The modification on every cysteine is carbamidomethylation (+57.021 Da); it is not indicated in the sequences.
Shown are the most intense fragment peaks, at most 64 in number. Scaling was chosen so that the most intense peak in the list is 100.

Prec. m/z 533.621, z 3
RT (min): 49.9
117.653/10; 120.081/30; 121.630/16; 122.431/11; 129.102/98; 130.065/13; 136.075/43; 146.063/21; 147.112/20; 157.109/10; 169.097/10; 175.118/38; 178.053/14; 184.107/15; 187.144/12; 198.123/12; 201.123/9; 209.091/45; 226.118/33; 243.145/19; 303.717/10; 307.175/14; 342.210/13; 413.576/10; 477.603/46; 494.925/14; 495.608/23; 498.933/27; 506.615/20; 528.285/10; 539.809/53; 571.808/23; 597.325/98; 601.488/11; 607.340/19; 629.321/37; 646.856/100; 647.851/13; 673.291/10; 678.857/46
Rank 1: NKVDM(ox)VFASFIRR
Reliability: 90%
Formula: C71H115N21O19S; Share of listed intensity explained: 49%; Bonds covered: 5 of 12; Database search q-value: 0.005; Source protein: Pyruvate kinase (ASPBRDRAFT_29814, A0A1L9UMT3); Residues: 219-231; Protein's organism: Aspergillus brasiliensis; Residues whose order the peaks leave open: M5-R12
Assigned peaks: 120.081 Imm-F; 157.109 y1-H2O; 175.118 y1; 226.118 b2-NH3; 243.145 b2; 342.210 b3; 495.608 y12³⁺; 539.809 y9-CH4SO²⁺; 571.808 y9²⁺; 597.325 y10-CH4SO²⁺; 629.321 y10²⁺; 646.856 y11-CH4SO²⁺; 678.857 y11²⁺

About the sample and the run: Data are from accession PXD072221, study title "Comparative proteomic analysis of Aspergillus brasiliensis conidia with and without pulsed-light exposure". The sample was prepared from Aspergillus brasiliensis CBS 101740. The sample: strain: CBS 101740; material: conidia; treatment: untreated control; dose: 0 J/cm2. Digestion: trypsin. Spectrometer: Q Exactive HF.